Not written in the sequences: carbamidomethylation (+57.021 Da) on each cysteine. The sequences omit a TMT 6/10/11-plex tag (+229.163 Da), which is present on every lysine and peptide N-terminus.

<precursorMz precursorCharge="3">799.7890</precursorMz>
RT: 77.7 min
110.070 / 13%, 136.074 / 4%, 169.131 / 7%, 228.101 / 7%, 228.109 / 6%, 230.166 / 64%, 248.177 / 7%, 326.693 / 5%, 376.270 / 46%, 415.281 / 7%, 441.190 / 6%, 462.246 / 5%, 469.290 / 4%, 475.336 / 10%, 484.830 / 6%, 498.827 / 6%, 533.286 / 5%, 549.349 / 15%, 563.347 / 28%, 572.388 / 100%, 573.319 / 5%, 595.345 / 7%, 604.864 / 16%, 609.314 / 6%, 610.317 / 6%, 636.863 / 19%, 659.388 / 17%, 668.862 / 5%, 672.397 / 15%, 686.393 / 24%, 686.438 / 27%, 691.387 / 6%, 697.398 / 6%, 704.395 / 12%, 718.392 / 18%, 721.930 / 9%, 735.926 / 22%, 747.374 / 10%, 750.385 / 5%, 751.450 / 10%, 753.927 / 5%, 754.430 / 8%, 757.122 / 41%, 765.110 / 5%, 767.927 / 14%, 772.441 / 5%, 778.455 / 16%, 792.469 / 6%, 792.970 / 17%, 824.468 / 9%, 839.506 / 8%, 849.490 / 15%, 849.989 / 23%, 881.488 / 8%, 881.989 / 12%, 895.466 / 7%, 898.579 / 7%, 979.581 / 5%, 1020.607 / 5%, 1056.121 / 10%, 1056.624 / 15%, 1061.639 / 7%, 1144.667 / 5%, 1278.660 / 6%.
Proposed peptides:
1. M(ox)GVGKLEM(ox)YVLNPVK: 99%
Modifications: oxidation on M1 and oxidation on M8
Monoisotopic mass: 2396.3780 Da
Explained intensity: 33%
Cleavages seen: 7 of 14
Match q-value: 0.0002
Organism: Mus musculus
Precursor neutral mass: 2396.345 Da
Order taken from the database: M1-V3, G4-E7, V10-N12
Peak identities: 136.074 [imm Y]; 230.166 [whole tag]; 376.270 [y1]; 469.290 [b3-64]; 475.336 [y2]; 533.286 [b3]; 572.388 [y3]; 595.345 [b7(2+)]; 668.862 [b8(2+)]; 750.385 [b9(2+)]; 778.455 [precursor-64(3+)]; 898.579 [y6]; 1061.639 [y7]; 1144.667 [y8-64]

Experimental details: The analysed material came from Mus musculus. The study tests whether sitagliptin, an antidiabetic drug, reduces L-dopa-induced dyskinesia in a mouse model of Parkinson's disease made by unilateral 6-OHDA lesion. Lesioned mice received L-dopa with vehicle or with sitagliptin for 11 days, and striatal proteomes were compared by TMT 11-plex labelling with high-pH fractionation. Experimental condition: run type: fraction series; material: striatum; mixed conditions: vehicle + L-dopa and sitagliptin + L-dopa; fraction: fraction 05. Proteins were cut into peptides with trypsin. Precursors were fragmented using HCD; instrument: Orbitrap Exploris 240.